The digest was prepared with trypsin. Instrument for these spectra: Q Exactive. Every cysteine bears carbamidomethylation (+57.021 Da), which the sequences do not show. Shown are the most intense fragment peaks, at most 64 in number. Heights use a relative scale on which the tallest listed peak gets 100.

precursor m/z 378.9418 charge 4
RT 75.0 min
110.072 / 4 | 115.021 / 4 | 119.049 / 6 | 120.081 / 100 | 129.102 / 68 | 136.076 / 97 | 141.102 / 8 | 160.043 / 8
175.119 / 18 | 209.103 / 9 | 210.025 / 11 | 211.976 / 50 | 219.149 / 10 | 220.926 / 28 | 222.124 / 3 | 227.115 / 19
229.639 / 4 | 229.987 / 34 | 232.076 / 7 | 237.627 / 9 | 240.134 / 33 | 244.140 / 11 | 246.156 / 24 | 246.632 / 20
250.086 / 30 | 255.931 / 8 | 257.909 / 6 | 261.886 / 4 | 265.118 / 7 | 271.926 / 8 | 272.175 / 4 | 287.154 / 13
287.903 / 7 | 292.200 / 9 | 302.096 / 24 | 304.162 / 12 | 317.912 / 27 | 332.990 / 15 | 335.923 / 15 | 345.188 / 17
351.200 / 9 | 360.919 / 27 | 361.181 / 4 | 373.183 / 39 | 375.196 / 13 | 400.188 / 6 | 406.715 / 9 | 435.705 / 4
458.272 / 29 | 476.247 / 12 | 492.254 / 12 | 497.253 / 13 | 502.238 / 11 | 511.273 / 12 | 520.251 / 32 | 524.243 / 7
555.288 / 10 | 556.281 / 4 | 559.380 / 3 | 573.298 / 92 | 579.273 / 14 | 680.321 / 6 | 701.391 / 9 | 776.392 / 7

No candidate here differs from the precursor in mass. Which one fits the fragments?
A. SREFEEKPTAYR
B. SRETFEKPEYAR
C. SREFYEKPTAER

Option C.

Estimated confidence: almost certain
Peaks accounted for:
m/z 120.081: F immonium
m/z 136.076: Y immonium
m/z 175.119: y1
m/z 227.115: b2-17
m/z 244.140: b2
m/z 287.154: y5^2
m/z 304.162: y2
m/z 345.188: a3
m/z 351.200: y6^2
m/z 373.183: b3
m/z 375.196: y3
m/z 406.715: y7-18^2
m/z 476.247: y4
m/z 492.254: a4
m/z 497.253: y8^2
m/z 502.238: b4-18
m/z 520.251: b4
m/z 555.288: y5-18
m/z 573.298: y5
m/z 701.391: y6